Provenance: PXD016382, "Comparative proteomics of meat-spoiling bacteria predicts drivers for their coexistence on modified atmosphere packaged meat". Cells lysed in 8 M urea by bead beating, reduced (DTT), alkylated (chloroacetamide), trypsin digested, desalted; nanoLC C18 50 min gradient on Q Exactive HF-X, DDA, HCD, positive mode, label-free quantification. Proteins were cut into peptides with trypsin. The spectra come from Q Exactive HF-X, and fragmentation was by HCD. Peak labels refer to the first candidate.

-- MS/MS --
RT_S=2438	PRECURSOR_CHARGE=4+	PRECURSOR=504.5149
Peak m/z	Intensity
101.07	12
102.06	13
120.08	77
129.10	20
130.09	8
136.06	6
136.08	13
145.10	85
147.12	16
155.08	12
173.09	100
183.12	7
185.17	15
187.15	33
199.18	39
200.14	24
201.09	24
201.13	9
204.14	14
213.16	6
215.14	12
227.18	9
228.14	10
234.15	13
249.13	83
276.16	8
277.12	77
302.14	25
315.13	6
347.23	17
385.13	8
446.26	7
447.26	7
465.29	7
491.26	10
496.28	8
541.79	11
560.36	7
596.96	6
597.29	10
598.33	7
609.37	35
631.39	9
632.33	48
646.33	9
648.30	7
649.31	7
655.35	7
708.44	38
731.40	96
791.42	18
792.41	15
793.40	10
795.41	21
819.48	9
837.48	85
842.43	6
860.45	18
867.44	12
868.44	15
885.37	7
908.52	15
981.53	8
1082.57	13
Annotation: 199.18 [a2], 302.14 [y3-NH3], 129.10 [y1-H2O], 791.42 [y7], 147.12 [y1], 204.14 [y2], 597.29 [y17 3+ isotope], 631.39 [y6], 646.33 [y13 2+], 227.18 [b2], 130.09 [y1-NH3], 447.26 [y4], 596.96 [y17 3+]
First choice: IISC(cam)HIGN(deam)GASIC(cam)AIKDGK (80%)
Measured neutral mass: 2014.030 Da